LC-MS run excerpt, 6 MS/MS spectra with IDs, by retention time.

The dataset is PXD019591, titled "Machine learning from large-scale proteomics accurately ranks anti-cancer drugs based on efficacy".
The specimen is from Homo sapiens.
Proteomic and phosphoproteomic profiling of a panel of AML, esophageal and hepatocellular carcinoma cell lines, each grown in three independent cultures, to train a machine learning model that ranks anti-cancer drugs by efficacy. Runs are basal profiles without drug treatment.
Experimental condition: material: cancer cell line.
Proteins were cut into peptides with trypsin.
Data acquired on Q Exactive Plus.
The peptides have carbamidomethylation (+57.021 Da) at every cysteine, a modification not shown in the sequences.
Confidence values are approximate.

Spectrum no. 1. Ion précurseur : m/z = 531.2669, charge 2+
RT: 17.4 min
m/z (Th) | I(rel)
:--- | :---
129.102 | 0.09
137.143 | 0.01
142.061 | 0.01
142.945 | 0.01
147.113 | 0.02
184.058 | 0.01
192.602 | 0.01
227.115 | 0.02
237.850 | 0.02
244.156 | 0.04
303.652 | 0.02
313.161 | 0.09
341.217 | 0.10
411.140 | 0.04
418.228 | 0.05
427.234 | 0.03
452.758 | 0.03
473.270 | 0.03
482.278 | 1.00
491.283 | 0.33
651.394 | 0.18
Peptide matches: {"SRS(+79.97)PGRPPK": 0.85}
Theoretical neutral mass: 1060.5179 Da
Precursor error: +1.3 ppm
Peak identities: 129.102 = y1-H2O | 147.113 = y1 | 227.115 = b2-NH3 | 313.161 = b3-H3PO4 | 341.217 = y3 | 411.140 = b3 | 482.278 = precursor-H3PO4++ | 651.394 = y6

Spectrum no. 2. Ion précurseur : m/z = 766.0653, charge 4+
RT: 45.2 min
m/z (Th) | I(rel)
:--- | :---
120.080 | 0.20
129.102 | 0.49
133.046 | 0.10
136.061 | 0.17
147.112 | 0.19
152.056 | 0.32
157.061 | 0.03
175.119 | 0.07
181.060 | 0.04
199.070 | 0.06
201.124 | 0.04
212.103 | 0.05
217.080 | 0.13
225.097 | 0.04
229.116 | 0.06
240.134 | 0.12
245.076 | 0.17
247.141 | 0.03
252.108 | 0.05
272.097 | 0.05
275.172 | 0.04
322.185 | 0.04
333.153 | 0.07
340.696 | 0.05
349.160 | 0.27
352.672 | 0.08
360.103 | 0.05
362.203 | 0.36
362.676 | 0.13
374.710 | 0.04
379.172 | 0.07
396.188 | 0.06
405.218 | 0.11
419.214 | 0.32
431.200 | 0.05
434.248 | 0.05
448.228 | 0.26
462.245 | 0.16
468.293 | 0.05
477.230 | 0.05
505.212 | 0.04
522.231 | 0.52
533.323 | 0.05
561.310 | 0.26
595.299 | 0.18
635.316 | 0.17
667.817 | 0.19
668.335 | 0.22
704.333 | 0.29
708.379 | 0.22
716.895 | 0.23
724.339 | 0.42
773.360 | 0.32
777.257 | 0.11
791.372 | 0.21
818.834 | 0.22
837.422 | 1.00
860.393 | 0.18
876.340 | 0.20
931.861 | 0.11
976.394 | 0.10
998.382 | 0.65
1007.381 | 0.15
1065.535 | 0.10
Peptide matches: {"IPNHVFEIDEDCEKDEDSSS(+79.97)LCSQK": 0.90, "IPNHVFEIDEDCEKDEDSS(+79.97)SLCSQK": 0.05}
Theoretical neutral mass: 3060.2366 Da
Precursor error: -1.5 ppm
Peak identities under the best match: 120.080 = immonium F | 129.102 = y1-H2O | 147.112 = y1 | 201.124 = internal-ID-CO | 212.103 = internal-PN | 217.080 = internal-DE-CO | 229.116 = internal-ID | 245.076 = internal-DE | 247.141 = internal-VF | 252.108 = internal-NH | 275.172 = y2 | 349.160 = internal-PNH | 352.672 = y6-H3PO4++ | 360.103 = internal-DED | 362.203 = y3 | 396.188 = y7-H3PO4++ | 419.214 = b7++ | 434.248 = a4 | 448.228 = internal-PNHV | 462.245 = b4 | 505.212 = y4-NH3 | 522.231 = y4 | 561.310 = b5 | 595.299 = internal-PNHVF | 635.316 = y5 | 704.333 = y6-H3PO4 | 708.379 = b6 | 724.339 = internal-PNHVFE | 791.372 = y7-H3PO4 | 837.422 = b7 | 1007.381 = y17-H3PO4++ | 1065.535 = b9

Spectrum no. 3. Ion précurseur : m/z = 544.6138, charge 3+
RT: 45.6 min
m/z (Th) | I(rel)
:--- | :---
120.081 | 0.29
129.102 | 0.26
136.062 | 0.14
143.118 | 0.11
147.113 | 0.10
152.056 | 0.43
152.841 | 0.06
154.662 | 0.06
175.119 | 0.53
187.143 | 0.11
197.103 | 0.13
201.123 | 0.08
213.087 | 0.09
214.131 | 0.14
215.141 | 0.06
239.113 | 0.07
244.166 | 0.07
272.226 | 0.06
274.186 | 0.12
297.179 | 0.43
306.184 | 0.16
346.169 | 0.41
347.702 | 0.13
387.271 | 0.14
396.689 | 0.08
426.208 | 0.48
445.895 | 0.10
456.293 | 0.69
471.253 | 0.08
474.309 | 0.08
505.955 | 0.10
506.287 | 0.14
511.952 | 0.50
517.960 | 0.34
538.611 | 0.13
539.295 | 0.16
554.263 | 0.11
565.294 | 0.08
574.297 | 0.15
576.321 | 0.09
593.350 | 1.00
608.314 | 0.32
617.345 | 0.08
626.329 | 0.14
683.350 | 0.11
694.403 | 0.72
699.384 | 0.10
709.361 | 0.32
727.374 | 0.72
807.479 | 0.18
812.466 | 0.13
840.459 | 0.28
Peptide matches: {"GRPDLSTLTHS(+79.97)IVR": 0.99}
Theoretical neutral mass: 1630.8192 Da
Precursor error: +0.2 ppm
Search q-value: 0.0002
Peak identities: 175.119 = y1 | 187.143 = internal-TL-CO | 197.103 = b2-NH3 | 201.123 = internal-LS | 213.087 = internal-PD | 214.131 = b2 | 215.141 = internal-TL | 239.113 = internal-TH | 274.186 = y2 | 297.179 = y5-H3PO4++ | 346.169 = y5++ | 347.702 = y6-H3PO4++ | 387.271 = y3 | 396.689 = y6++ | 426.208 = b4 | 456.293 = y4-H3PO4 | 471.253 = b9++ | 511.952 = precursor-H3PO4+++ | 538.611 = precursor-H2O+++ | 539.295 = b5 | 554.263 = y4 | 574.297 = b11-H3PO4++ | 593.350 = y5-H3PO4 | 608.314 = b6-H2O | 626.329 = b6 | 694.403 = y6-H3PO4 | 709.361 = b7-H2O | 727.374 = b7 | 807.479 = y7-H3PO4 | 812.466 = a8 | 840.459 = b8

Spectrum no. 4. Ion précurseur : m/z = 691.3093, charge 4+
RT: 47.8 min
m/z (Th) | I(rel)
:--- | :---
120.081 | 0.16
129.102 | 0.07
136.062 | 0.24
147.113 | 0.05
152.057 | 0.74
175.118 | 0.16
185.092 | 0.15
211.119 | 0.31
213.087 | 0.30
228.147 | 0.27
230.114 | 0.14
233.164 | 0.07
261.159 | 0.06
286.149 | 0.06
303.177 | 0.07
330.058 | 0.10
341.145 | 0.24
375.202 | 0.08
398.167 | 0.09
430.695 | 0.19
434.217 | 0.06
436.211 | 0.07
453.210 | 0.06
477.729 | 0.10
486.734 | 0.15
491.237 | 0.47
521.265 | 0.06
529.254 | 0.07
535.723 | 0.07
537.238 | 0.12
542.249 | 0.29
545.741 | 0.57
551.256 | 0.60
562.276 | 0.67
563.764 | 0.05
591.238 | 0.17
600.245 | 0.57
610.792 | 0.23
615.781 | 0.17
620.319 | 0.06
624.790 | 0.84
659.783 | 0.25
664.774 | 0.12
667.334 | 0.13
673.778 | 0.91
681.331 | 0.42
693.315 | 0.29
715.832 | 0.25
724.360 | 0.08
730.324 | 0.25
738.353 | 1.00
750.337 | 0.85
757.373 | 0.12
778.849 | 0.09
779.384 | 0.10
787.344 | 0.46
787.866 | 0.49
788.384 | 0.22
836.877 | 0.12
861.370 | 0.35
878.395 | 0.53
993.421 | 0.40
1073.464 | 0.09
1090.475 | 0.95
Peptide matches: {"ARPPS(+79.97)EHNTEFLNVPDQGMAGMQR": 0.95}
Theoretical neutral mass: 2761.2102 Da
Precursor error: -0.8 ppm
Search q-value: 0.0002
Peak identities: 120.081 = immonium F | 175.118 = y1 | 185.092 = internal-PD-CO | 211.119 = b2-NH3 | 213.087 = internal-PD | 228.147 = b2 | 233.164 = internal-FL-CO | 261.159 = internal-FL | 286.149 = y2-NH3 | 303.177 = y2 | 341.145 = internal-PDQ | 375.202 = internal-FLN | 398.167 = internal-PDQG | 434.217 = y3 | 436.211 = b8-H3PO4++ | 486.734 = b9-H3PO4++ | 491.237 = y4 | 535.723 = b9++ | 545.741 = y10++ | 551.256 = b10-H3PO4++ | 562.276 = y5 | 591.238 = b10-H2O++ | 600.245 = b10++ | 620.319 = b6-H3PO4 | 624.790 = b11-H3PO4++ | 664.774 = b11-H2O++ | 673.778 = b11++ | 681.331 = b12-H3PO4++ | 693.315 = y6 | 730.324 = b12++ | 738.353 = b13-H3PO4++ | 750.337 = y7 | 757.373 = b7-H3PO4 | 787.344 = b13++ | 836.877 = b14++ | 861.370 = y8-NH3 | 878.395 = y8 | 993.421 = y9 | 1090.475 = y10

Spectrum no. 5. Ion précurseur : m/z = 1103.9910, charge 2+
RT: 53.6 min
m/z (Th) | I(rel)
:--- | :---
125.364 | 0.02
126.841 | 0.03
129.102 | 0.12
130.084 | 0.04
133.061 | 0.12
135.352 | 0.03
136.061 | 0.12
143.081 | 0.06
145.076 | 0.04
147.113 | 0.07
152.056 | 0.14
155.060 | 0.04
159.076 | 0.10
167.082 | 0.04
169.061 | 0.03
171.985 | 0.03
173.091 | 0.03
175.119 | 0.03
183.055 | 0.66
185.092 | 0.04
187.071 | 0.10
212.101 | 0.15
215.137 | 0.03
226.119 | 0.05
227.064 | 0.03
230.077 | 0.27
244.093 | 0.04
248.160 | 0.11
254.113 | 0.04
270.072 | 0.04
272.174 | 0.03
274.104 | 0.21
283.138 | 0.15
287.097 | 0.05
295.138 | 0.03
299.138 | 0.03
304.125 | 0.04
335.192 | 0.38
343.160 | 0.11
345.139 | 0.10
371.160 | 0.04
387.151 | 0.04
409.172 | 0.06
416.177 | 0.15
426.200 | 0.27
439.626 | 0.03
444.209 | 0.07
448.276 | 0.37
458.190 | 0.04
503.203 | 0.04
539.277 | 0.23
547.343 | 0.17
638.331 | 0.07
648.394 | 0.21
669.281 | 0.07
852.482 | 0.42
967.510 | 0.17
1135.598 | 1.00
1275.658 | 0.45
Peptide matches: {"AASADSTTEGT(+79.97)PADGFTVLSTK": 0.98}
Theoretical neutral mass: 2205.9679 Da
Precursor error: -0.2 ppm
Peak identities: 129.102 = y1-H2O | 130.084 = y1-NH3 | 143.081 = b2 | 147.113 = y1 | 159.076 = internal-AS | 187.071 = internal-AD | 212.101 = b3-H2O | 244.093 = internal-ADG | 248.160 = y2 | 274.104 = internal-SAD | 283.138 = b4-H2O | 335.192 = y3 | 345.139 = internal-ASAD | 416.177 = b5 | 448.276 = y4 | 547.343 = y5 | 638.331 = y13-H3PO4++ | 648.394 = y6 | 852.482 = y8 | 967.510 = y9 | 1135.598 = y11 | 1275.658 = y13-H3PO4

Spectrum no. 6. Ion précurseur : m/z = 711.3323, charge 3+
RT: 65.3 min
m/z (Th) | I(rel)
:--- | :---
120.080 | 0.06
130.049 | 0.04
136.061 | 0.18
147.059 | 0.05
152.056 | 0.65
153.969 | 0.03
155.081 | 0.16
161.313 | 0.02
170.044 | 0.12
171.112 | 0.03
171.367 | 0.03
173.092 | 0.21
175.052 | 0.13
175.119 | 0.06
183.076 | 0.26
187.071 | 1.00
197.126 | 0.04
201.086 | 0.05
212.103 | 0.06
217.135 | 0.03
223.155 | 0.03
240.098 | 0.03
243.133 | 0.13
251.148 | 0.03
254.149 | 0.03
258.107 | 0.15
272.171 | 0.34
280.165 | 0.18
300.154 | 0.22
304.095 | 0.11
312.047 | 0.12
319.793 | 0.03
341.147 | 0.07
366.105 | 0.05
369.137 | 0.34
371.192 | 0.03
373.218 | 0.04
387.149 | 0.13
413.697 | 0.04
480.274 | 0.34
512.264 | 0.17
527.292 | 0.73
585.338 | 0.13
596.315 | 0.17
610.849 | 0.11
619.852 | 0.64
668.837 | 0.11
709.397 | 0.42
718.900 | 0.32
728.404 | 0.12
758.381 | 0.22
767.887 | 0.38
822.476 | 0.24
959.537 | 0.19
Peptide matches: {"EAGELPTS(+79.97)PLHLLS(+79.97)PGTPR": 0.98}
Theoretical neutral mass: 2130.9752 Da
Precursor error: -0.1 ppm
Peak identities: 155.081 = internal-PG | 173.092 = a2 | 175.119 = y1 | 183.076 = b2-H2O | 187.071 = internal-GE | 201.086 = b2 | 223.155 = internal-LH-CO | 240.098 = b3-H2O | 243.133 = internal-EL | 251.148 = internal-LH | 258.107 = b3 | 272.171 = y2 | 300.154 = internal-GEL | 366.105 = internal-PTS(+79.97) | 369.137 = b4-H2O | 371.192 = internal-AGEL | 373.218 = y3 | 387.149 = b4 | 480.274 = y9-H3PO4++ | 527.292 = y5 | 585.338 = y11-H3PO4++ | 596.315 = y6-H3PO4 | 668.837 = y12-H3PO4++ | 709.397 = y7-H3PO4 | 767.887 = y14-H3PO4++ | 822.476 = y8-H3PO4 | 959.537 = y9-H3PO4